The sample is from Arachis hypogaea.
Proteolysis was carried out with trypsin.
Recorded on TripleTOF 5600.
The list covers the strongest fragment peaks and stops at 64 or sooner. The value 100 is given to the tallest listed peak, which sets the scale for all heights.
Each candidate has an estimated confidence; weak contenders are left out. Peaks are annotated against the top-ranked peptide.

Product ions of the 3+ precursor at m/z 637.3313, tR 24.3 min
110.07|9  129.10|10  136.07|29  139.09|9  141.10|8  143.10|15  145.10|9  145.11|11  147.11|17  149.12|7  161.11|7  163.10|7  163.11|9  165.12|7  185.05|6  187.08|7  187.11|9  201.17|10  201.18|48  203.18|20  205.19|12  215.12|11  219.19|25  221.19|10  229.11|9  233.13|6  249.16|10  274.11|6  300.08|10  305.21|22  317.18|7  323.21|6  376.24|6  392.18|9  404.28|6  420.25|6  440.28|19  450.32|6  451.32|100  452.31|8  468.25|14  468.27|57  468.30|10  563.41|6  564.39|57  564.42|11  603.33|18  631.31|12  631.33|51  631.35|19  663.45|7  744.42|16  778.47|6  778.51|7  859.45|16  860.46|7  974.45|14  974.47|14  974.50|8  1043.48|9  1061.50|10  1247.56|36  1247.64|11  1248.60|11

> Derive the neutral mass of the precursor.
Evaluating 3 × (m/z − 1.00728) gives 1908.972 Da.

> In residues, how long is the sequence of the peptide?
Its length is 11 residues.

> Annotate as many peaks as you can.
136.07 is imm Y, 305.21 is cleaved tag, 392.18 is int YLD, 440.28 is a1, 451.32 is y1, 468.27 is b1, 603.33 is a2, 631.33 is b2, 744.42 is b3, 859.45 is b4, 974.47 is b5, 1043.48 is b6-H2O, 1061.50 is b6, 1247.56 is b8

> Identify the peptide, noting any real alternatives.
1) [iTRAQ8plex]-YYLDDSADVIK[iTRAQ8plex] | 0.99

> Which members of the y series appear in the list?
y1.

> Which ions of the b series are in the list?
b1, b2, b3, b4, b5, b6 and b8.

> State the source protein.
alpha,alpha-trehalose-phosphate synthase (UDP-forming) (Ahy_A05g025334, A0A445D852), residues 823 to 833.